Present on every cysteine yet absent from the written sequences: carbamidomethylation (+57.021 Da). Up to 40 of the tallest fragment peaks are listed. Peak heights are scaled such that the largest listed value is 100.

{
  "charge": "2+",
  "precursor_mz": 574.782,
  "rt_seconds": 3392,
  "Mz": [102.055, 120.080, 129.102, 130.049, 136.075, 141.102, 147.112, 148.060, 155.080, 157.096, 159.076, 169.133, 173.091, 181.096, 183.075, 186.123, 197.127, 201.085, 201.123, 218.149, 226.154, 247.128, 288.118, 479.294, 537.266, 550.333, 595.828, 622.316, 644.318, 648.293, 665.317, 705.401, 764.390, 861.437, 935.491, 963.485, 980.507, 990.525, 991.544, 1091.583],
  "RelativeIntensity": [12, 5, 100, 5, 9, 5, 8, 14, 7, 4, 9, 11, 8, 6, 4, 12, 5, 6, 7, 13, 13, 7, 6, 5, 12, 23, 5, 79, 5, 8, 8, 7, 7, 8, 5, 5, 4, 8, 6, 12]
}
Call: EASPVQGFDAK
Estimated probability: 99%
Formula: C50H77N13O18 | Explained intensity: 44% | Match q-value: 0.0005 | Taxon: Bacillus subtilis | Observed mass: 1147.549 Da | Peptide ends: one end was not made by the enzyme
What each peak is: y1+ (147.112), y2+ (218.149), y5+ (537.266), y6+ (665.317), y7+ (764.390), y8+ (861.437), b2+ (201.085), b3+ (288.118), y1-H2O+ (129.102), y2-NH3+ (201.123), y6-NH3+ (648.293), b2-H2O+ (183.075), a1+ (102.055), a2+ (173.091), immonium F (120.080)

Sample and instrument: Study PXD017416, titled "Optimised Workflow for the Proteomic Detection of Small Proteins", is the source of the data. The sample comes from Bacillus subtilis subsp. subtilis str. 168. Experimental condition: strain: 168 trp+; material: cells (intracellular proteins); extract: Lys-C digest; method: Q Exactive, HCD. The peptide ions were fragmented by HCD.